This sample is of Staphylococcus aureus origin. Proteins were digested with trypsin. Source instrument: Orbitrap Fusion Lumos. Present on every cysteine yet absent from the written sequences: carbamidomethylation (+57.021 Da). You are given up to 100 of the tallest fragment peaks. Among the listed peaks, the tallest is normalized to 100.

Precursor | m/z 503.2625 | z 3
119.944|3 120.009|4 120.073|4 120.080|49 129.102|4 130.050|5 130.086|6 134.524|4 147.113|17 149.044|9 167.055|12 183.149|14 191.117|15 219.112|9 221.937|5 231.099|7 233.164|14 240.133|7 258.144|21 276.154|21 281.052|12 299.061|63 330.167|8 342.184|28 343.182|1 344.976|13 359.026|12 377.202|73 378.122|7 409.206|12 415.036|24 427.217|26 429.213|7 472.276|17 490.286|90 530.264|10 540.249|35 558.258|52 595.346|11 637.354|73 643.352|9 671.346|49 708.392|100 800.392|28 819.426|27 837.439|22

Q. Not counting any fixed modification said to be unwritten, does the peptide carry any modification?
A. No, none.

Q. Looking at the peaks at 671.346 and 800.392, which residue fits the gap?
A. A gap of 129.046 fits glutamate (E), residue mass 129.043.

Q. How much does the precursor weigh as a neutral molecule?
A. That works out to 1506.766 Da: (m/z − 1.00728) × 3.

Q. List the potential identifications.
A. MPISELEAFLTEK (prob. 0.98)

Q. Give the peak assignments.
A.
m/z 147.113: y1
m/z 276.154: y2
m/z 377.202: y3
m/z 490.286: y4
m/z 637.354: y5
m/z 708.392: y6
m/z 837.439: y7
m/z 342.184: b3
m/z 429.213: b4
m/z 558.258: b5
m/z 671.346: b6
m/z 800.392: b7
m/z 129.102: y1-18
m/z 130.086: y1-17
m/z 258.144: y2-18
m/z 472.276: y4-18
m/z 819.426: y7-18
m/z 540.249: b5-18
m/z 530.264: a5
m/z 191.117: int AF-28
m/z 219.112: int AF
m/z 231.099: int TE
m/z 330.167: int ISE
m/z 427.217: int PISE
m/z 120.080: immonium F

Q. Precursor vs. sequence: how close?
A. The computed m/z is 503.2619; the error is therefore +1.1 ppm.

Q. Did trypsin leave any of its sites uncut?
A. No missed sites.

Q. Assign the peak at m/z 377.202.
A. m/z: 377.202 | Ion: y3 | Description: the last 3 residues (TEK), charge 1+